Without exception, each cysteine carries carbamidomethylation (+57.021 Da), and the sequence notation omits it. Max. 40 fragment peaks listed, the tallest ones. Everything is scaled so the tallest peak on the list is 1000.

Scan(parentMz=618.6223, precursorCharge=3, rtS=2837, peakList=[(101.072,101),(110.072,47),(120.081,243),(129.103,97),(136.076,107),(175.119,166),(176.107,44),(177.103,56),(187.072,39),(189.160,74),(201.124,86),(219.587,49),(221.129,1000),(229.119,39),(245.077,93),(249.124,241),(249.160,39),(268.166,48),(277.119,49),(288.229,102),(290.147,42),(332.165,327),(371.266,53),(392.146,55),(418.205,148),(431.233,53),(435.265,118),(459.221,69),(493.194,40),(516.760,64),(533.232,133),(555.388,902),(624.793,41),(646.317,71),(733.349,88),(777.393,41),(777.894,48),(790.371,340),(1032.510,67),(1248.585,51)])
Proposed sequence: TFEDISEK[+114.0429]GSLDQDR, probability 0.99
Modifications: a diglycine remnant of ubiquitin on K8 | Chemical formula: C76H120N22O32 | Error: +0.6 ppm | Cleavages seen: 11 of 14 | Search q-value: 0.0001
Assignments: 175.119 [y1], 290.147 [y2], 418.205 [y3], 533.232 [y4], 646.317 [y5], 733.349 [y6], 790.371 [y7], 1032.510 [y8], 516.760 [y8^2], 1248.585 [y10], 624.793 [y10^2], 249.124 [b2], 493.194 [b4], 221.129 [a2], 201.124 [IS internal], 229.119 [DI internal], 245.077 [ED internal], 277.119 [FE internal], 392.146 [FED internal], 459.221 [SEK[+114.0429] internal], 101.072 [Q immonium], 120.081 [F immonium]

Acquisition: The sample originates from Homo sapiens. Sample details: strain: U2OS; material: cells; treatment: MG132 (proteasome inhibitor); dose: 10 µM; time: 4 h; medium: DMEM with 10% fetal bovine serum; extract: diGly (K-ε-GG) antibody enrichment; fraction: pool P1. The peptides result from digestion with trypsin. Mass spectrometer Q Exactive, fragmentation HCD.